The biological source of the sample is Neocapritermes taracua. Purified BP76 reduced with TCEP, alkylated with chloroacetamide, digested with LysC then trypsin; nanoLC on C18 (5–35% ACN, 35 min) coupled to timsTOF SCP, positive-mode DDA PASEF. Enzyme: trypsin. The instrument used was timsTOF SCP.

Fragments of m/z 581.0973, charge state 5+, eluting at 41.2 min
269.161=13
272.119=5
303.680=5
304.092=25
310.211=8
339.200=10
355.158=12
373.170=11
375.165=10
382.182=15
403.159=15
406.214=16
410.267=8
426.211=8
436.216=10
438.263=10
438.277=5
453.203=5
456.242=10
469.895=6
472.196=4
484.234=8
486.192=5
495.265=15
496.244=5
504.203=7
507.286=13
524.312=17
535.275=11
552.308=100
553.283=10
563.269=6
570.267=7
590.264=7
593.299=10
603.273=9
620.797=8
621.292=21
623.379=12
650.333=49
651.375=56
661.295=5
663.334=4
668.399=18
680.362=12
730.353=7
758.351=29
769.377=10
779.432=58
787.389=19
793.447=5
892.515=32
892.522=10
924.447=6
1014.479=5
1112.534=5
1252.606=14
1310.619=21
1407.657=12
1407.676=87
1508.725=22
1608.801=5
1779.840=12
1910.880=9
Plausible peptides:
- VPLGANVQIVMGDVTPASDLHHPFHLH: 99%
Modifications: none; Formula: C131H201N37O36S; Monoisotopic mass: 2900.4756 Da; Backbone bonds with an ion: 17 of 26; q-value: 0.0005; Neutral mass: 2900.450 Da; Peptide ends: one end was not made by the enzyme; Residues the ladder does not order: V1-L3, G4-A5, G12-V14, A17-L20, L26-H27
Peak identities:
ion	m/z
y2	269.161
y3	406.214
y4	553.283
y5	650.333
y6	787.389
y7	924.447
y11	1310.619
y12	1407.676
y12 3+	469.895
y13	1508.725
y16	1779.840
y17	1910.880
b3	310.211
b5	438.263
b6	552.308
b7	651.375
b8	779.432
b9	892.522
b6-NH3	535.275
a6	524.312
a7	623.379
int GDV	272.119
int MGD	304.092
int PLGA	339.200
int GDVT	373.170
int HPF	382.182
int VMGD	403.159
int SDLH	453.203
int PASDL	484.234
int PFHL	495.265
int PASDLH	621.292